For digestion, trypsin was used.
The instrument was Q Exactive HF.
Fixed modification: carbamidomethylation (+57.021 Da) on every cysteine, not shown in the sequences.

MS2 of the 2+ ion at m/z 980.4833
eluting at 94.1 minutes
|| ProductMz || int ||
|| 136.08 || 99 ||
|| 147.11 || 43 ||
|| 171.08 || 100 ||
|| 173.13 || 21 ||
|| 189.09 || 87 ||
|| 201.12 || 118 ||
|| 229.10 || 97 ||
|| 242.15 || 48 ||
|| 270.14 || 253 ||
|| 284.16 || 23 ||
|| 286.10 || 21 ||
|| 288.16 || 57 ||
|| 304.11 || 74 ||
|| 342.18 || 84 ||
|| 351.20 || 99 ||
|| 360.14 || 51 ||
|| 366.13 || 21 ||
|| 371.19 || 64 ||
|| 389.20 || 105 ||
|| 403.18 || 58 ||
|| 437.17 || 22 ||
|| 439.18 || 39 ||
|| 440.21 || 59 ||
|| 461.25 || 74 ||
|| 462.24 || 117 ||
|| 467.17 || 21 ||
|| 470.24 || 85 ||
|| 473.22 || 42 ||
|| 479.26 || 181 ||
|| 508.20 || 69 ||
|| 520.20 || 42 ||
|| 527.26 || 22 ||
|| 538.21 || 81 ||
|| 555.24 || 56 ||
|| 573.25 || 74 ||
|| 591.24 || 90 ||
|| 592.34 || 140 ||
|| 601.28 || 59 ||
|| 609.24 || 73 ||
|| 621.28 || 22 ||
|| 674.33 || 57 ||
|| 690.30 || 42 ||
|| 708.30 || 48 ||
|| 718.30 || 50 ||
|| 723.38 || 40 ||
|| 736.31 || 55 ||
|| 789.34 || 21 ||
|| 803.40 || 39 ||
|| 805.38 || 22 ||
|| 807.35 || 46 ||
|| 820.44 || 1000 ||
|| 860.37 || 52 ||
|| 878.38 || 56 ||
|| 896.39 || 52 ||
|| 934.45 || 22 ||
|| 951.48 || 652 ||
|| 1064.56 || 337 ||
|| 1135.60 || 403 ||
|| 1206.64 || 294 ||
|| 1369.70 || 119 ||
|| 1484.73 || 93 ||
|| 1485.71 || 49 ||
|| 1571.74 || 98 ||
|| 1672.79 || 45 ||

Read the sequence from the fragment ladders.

The precursor sits at m/z 980.4833 with charge 2+, so the neutral mass is 1958.952 Da.

y ions, from the C-terminus, starting at water plus a proton (19.018):
y1 147.11: +128.09 = K
y3 351.20: +204.09 = a gap, perhaps F + G
y4 479.26: +128.06 = Q
y5 592.34: +113.08 = L/I
y6 723.38: +131.04 = M
y7 820.44: +97.06 = P
y8 951.48: +131.04 = M
y9 1064.56: +113.08 = L/I
y10 1135.60: +71.04 = A
y11 1206.64: +71.04 = A
y12 1369.70: +163.06 = Y
y13 1484.73: +115.03 = D
Taking the last y ion from MH+ leaves 475.23 = a stretch of undetermined residues

b series read N-terminus first; origin at a proton (1.007):
b2 189.09: +188.08 = a gap, perhaps S + T
b3 288.16: +99.07 = V
b4 389.20: +101.04 = T
b(n) 896.39: +507.19 = a stretch of undetermined residues

The complement of y 1484.73 lies 87.04 from b 389.20: S

Partial sequence: [188.08]VTSDYAALMPMLQ[204.09]K. Any L could be I.

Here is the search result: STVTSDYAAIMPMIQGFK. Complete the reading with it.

Gap 188.08 -> ST (188.080)
Gap 204.09 -> GF (204.090)
The whole peptide comes to 1958.948 Da, against 1958.952 measured.

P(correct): 99%
Identified fragments: 136.08 -> Y immonium, 147.11 -> y1, 171.08 -> b2-18, 173.13 -> internal TV-28, 189.09 -> b2, 201.12 -> internal TV, 229.10 -> internal MP, 242.15 -> internal IQ, 270.14 -> b3-18, 286.10 -> internal TSD-18, 288.16 -> b3, 304.11 -> internal TSD, 342.18 -> internal IMP, 351.20 -> y3, 360.14 -> internal MPM, 366.13 -> internal SDY, 371.19 -> b4-18, 389.20 -> b4, 403.18 -> internal VTSD, 437.17 -> internal SDYA, 461.25 -> y4-18, 462.24 -> y4-17, 467.17 -> internal TSDY, 470.24 -> internal PMIQ, 473.22 -> internal IMPM, 479.26 -> y4, 527.26 -> internal PMIQG, 573.25 -> b6-18, 592.34 -> y5, 674.33 -> internal PMIQGF, 723.38 -> y6, 736.31 -> b7-18, 803.40 -> y7-17, 807.35 -> b8-18, 820.44 -> y7, 878.38 -> b9-18, 896.39 -> b9, 934.45 -> y8-17, 951.48 -> y8, 1064.56 -> y9, 1135.60 -> y10, 1206.64 -> y11, 1369.70 -> y12, 1484.73 -> y13, 1571.74 -> y14, 1672.79 -> y15